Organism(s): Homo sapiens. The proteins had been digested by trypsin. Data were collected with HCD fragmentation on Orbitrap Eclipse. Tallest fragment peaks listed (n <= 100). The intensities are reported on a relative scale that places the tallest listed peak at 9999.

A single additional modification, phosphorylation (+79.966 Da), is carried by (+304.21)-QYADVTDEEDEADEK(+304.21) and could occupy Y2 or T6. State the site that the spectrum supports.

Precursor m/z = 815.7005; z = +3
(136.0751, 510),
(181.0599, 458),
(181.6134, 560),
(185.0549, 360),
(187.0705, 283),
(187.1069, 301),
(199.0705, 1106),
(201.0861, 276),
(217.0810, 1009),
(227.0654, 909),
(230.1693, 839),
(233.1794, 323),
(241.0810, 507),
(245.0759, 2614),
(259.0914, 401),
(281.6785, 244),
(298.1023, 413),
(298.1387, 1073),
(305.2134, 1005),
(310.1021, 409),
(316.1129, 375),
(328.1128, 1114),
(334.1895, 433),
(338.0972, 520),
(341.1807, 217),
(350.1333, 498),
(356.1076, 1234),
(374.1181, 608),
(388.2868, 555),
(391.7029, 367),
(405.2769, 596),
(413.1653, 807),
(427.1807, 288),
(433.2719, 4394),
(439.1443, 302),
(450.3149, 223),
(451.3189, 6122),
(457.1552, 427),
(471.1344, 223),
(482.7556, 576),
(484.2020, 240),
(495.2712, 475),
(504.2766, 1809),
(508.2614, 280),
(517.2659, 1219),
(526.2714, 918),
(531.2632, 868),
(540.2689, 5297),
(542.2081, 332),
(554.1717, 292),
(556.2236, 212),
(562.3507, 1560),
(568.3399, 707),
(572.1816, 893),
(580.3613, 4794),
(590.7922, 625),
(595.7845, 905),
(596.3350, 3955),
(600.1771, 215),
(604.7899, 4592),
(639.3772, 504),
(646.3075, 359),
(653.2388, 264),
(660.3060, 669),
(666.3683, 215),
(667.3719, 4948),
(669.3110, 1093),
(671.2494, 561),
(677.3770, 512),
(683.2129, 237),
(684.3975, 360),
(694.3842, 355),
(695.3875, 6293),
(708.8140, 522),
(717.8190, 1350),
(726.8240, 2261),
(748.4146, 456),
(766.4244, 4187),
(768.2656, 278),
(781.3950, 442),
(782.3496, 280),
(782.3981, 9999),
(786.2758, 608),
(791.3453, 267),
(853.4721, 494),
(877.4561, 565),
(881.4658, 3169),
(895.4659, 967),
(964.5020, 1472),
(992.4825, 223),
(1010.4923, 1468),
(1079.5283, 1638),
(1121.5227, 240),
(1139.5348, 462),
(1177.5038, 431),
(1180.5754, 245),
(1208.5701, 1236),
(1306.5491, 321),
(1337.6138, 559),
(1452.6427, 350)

The answer is T6, corresponding to (+304.21)-QYADVT(+79.97)DEEDEADEK(+304.21). The ions b2 at 596.3350, b3 at 667.3719 and b4 at 782.3981 fit T6 and not Y2.

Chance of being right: 99%
Annotated peaks:
immonium Y 136.0751
int. AD 187.0705
int. EA 201.0861
int. DE-CO 217.0810
int. DE-H2O 227.0654
int. EE-H2O 241.0810
int. DE 245.0759
int. EE 259.0914
y2-H2O 2+ 281.6785
int. DEA-H2O 298.1023
whole tag 305.2134
int. DEA 316.1129
int. YAD 350.1333
int. DEE-H2O 356.1076
int. DEE 374.1181
a1 405.2769
b1 433.2719
y1 451.3189
y2-H2O 562.3507
a2 568.3399
y2 580.3613
b2 596.3350
a3 639.3772
b3 667.3719
y3-H2O 677.3770
y3 695.3875
y4-H2O 748.4146
y4 766.4244
b4 782.3981
a5 853.4721
y5-H2O 877.4561
b5 881.4658
y5 895.4659
b6-H3PO4 964.5020
y6-H2O 992.4825
y6 1010.4923
b7-H3PO4 1079.5283
y7-H2O 1121.5227
y7 1139.5348
b7 1177.5038
b8-H3PO4 1208.5701
b8 1306.5491
b9-H3PO4 1337.6138
b10-H3PO4 1452.6427